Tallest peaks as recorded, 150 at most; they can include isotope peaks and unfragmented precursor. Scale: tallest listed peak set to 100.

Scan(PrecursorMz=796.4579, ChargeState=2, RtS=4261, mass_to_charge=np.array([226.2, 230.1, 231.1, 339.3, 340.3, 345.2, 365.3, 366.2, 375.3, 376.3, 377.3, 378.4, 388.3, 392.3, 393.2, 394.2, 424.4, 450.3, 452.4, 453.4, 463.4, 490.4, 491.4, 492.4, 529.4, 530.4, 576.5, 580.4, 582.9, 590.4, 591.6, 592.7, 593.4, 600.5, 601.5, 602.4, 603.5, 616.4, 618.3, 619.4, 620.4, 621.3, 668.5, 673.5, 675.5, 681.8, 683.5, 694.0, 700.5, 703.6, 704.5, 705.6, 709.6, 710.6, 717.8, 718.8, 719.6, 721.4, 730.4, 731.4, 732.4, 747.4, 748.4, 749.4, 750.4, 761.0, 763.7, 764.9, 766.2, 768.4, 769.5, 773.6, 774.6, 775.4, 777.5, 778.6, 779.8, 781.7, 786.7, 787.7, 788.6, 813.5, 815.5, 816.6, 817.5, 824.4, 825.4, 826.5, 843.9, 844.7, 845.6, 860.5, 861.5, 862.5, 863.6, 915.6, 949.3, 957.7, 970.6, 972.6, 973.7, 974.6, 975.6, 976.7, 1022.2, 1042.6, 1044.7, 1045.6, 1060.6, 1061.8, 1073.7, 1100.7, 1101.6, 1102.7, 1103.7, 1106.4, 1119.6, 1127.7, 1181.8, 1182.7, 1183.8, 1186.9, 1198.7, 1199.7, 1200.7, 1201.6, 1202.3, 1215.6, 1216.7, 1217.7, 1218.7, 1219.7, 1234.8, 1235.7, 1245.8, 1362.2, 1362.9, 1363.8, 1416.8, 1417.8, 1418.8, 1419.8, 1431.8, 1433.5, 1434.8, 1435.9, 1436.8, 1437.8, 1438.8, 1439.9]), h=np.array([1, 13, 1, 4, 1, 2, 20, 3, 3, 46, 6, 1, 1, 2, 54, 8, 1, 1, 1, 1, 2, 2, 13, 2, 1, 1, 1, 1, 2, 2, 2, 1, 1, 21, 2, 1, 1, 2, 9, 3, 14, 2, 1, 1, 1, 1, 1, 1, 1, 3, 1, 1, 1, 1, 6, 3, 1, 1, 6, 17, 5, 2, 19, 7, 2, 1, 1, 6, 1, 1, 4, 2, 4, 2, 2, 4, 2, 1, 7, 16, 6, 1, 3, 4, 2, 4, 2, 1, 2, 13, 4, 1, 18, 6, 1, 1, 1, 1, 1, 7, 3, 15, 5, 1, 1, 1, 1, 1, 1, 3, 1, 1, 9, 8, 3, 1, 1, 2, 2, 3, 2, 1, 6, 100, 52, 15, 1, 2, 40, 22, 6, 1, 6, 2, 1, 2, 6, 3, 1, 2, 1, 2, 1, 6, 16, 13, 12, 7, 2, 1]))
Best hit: (tmt)-YPQLLQEDK(tmt), probability 0.99
Chemical formula: C67[13C]8H120N14[15N]2O21 | Calculated mass: 1590.9023 Da | Precursor error: -0.7 ppm | Bonds covered: 7 of 8 | From protein: Small ribosomal subunit protein uS3 (rpsC, Q31L13) | Location: 29-37 | Organism: Synechococcus elongatus | Observed mass: 1590.901 Da
Peak labels: 365.3 a1 | 376.3 y1 | 377.3 y1 isotope | 393.2 b1 | 394.2 b1 isotope | 491.4 y2 | 492.4 y2 isotope | 600.5 y8++ | 618.3 b3 | 619.4 b3 isotope | 620.4 y3 | 621.3 y3 isotope | 730.4 y4-H2O | 731.4 b4 | 732.4 b4 isotope | 748.4 y4 | 749.4 y4 isotope | 787.7 p-H2O++ | 816.6 a5 | 844.7 b5 | 845.6 b5 isotope | 861.5 y5 | 862.5 y5 isotope | 972.6 b6 | 973.7 b6 isotope | 974.6 y6 | 975.6 y6 isotope | 1101.6 b7 | 1182.7 y8-NH3 | 1183.8 y8-NH3 isotope | 1198.7 b8-H2O | 1199.7 y8 | 1200.7 y8 isotope | 1216.7 b8 | 1217.7 b8 isotope

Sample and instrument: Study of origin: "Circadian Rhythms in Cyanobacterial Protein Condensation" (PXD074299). The specimen is from Synechococcus elongatus PCC 7942 = FACHB-805. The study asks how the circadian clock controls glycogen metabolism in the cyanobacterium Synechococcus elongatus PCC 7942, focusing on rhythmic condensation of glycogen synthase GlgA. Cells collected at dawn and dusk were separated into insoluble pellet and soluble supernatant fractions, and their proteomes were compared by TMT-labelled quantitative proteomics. Sample details: strain: PCC 7942; time: dawn; extract: soluble supernatant fraction. Protease for the digest: trypsin. Fragmentation was carried out by CID, with Orbitrap Fusion Lumos as the instrument. Fragments were measured at unit resolution, so match them within 0.5 m/z.